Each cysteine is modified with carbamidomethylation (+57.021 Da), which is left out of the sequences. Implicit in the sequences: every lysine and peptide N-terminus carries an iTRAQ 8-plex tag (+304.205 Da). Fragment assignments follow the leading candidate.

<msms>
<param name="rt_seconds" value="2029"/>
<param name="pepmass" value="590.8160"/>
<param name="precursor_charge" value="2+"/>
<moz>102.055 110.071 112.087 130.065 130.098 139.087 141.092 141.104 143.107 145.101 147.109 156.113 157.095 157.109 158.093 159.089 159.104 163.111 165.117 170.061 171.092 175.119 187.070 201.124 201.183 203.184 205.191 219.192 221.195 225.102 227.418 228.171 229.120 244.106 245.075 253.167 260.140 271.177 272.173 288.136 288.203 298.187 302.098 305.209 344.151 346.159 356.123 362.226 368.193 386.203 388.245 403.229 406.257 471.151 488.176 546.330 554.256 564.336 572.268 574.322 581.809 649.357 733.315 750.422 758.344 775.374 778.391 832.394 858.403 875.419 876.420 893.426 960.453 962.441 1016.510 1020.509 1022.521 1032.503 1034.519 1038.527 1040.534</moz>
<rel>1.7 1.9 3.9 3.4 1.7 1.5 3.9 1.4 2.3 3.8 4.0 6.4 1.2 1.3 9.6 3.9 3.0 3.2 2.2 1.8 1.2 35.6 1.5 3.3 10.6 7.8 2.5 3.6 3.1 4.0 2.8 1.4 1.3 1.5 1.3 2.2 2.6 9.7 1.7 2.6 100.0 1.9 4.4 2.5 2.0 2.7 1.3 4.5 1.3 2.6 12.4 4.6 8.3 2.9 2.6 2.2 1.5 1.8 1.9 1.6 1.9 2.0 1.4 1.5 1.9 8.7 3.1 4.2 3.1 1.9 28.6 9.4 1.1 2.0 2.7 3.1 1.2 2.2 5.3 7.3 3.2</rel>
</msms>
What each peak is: 102.055: imm E; 112.087: imm R-NH3; 157.109: y1-H2O; 158.093: y1-NH3; 159.089: imm W; 175.119: y1; 187.070: int GE; 244.106: int WG; 245.075: int ED; 271.177: y2-NH3; 288.203: y2; 302.098: int GED; 305.209: cleaved tag; 386.203: y3-NH3; 403.229: y3; 406.257: b1; 488.176: int WGED; 564.336: a2; 572.268: y5-NH3; 574.322: b2-H2O; 581.809: p-H2O(2+); 649.357: b3; 758.344: y6-NH3; 775.374: y6; 778.391: b4; 875.419: b5-H2O; 893.426: b5
Ranked matches:
1. TWGEDLR [strong]
Formula: C45[13C]7H81N14[15N]O16; Bonds covered: 5 of 6; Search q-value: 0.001; Neutral mass: 1179.617 Da

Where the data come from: organism=Capra hircus. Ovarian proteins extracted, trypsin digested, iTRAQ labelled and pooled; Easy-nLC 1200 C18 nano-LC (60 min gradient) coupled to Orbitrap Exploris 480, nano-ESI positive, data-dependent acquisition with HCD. The sample: strain: Anhui white goat; material: ovary; itraq mix: prepubertal and pubertal ovaries. The sample was digested using trypsin.